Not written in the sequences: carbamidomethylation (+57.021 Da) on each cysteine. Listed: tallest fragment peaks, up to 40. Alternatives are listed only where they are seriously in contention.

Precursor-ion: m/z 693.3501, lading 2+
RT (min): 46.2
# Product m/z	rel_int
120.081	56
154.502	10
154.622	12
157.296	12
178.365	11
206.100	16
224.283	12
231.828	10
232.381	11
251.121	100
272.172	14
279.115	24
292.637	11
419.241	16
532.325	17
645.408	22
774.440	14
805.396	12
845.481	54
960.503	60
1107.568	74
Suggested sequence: MFFDAELLFPR (confidence 0.99)
Modifications: none
Formula: C67H96N14O16S
Matched intensity: 80%
Cleavages seen: 8 of 10
Peak annotations:
mz,ion
272.172,y2
419.241,y3
532.325,y4
645.408,y5
774.440,y6
845.481,y7
960.503,y8
1107.568,y9
279.115,b2
251.121,a2
120.081,immonium F

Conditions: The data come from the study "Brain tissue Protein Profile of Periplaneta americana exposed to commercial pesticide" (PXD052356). The sample was sourced from Periplaneta americana. Brain lysate in urea/thiourea buffer, TCEP/DTT reduction, trypsin digestion, desalting; EASY-nLC 1200 with PepMap C18 50 cm column, 60 min gradient; Q Exactive Plus Orbitrap, m/z 350-2000. Conditions of this sample: material: brain tissue; treatment: commercial pesticide (Laxman Rekha). Protease: trypsin. Dissociation method: HCD.